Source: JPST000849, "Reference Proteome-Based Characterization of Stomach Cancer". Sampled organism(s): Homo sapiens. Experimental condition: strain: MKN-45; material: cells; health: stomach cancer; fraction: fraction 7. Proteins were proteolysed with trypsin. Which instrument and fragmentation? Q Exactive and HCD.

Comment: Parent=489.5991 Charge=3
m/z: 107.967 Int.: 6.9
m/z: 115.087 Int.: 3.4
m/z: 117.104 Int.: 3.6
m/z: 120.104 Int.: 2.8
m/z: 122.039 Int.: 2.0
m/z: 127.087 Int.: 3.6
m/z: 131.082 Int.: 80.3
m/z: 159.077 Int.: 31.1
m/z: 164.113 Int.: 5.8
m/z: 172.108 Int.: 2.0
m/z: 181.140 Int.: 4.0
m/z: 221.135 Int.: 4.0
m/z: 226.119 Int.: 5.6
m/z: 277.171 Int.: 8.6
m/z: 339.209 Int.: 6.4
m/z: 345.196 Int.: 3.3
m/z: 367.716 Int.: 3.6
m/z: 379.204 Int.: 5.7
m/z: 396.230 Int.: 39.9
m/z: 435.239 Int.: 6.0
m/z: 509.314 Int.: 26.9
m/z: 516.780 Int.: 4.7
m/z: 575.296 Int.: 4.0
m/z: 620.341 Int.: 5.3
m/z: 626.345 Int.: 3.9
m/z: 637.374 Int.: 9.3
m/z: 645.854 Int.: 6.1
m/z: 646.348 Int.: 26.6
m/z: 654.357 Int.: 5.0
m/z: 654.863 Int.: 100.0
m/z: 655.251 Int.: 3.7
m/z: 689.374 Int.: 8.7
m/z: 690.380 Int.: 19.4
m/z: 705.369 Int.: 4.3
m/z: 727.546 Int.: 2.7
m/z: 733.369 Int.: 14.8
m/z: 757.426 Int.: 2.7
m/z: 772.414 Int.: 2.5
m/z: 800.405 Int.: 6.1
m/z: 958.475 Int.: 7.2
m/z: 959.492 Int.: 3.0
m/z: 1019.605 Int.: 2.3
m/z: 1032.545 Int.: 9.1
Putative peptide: SAGGR(+6.02)PGSGPQLGTGR(+6.02)
Match confidence: 0.99
Modified residues: a heavy SILAC label on R5 and a heavy SILAC label on R16; Elemental formula: C46[13C]12H99N23O21; Precursor error: -2.3 ppm; Bond coverage: 10 of 15; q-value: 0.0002; Taxon: Homo sapiens
Ions assigned: y1 at 181.140, y3 at 339.209, y4 at 396.230, y5 at 509.314, y6 at 637.374, y7^2 at 367.716, y11 at 1032.545, y11^2 at 516.780, y13^2 at 626.345, y14^2 at 654.863, y15^2 at 690.380, b2 at 159.077, b5 at 435.239, b9 at 733.369, b11 at 958.475, y1-NH3 at 164.113, y2-NH3 at 221.135, y4-NH3 at 379.204, y6-NH3 at 620.341, y14-H2O^2 at 645.854, y14-NH3^2 at 646.348, a2 at 131.082, a9 at 705.369, PQ internal at 226.119, GGR(+6.02) internal at 277.171